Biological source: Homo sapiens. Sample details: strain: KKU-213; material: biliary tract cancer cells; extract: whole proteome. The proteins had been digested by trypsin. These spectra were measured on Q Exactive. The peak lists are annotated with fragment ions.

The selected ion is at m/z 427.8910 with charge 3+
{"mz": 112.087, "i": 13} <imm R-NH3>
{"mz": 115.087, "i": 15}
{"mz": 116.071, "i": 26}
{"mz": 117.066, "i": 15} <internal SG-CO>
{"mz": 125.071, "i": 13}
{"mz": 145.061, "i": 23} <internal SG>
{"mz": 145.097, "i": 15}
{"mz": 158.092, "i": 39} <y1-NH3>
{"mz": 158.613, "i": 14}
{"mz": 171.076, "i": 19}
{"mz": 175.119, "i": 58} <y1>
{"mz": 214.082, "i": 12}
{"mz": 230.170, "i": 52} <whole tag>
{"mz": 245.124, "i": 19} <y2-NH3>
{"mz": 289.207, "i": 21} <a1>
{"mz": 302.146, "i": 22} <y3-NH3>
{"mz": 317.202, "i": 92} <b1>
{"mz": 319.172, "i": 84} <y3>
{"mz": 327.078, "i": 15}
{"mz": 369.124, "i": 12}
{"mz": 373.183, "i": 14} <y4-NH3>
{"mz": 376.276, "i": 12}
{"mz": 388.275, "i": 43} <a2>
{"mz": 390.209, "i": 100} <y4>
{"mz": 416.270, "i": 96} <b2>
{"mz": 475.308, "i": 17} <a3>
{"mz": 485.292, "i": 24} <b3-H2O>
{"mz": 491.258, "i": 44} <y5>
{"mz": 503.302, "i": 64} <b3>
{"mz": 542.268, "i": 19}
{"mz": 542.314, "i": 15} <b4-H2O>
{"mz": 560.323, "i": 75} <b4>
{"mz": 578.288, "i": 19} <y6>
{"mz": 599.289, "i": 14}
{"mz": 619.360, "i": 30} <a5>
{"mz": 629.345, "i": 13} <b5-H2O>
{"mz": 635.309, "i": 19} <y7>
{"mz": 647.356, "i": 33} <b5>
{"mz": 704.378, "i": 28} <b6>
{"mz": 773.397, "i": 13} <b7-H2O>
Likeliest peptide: (tmt)-SVSGSGSTAGSR (prob. 99%)
Modified residues: a TMT 6/10/11-plex tag on the N-terminus
Formula: C47[13C]4H89N16[15N]O21
Precursor error: -0.9 ppm
Matched intensity: 85%
Taxon: Homo sapiens
Termini: one end was not made by the enzyme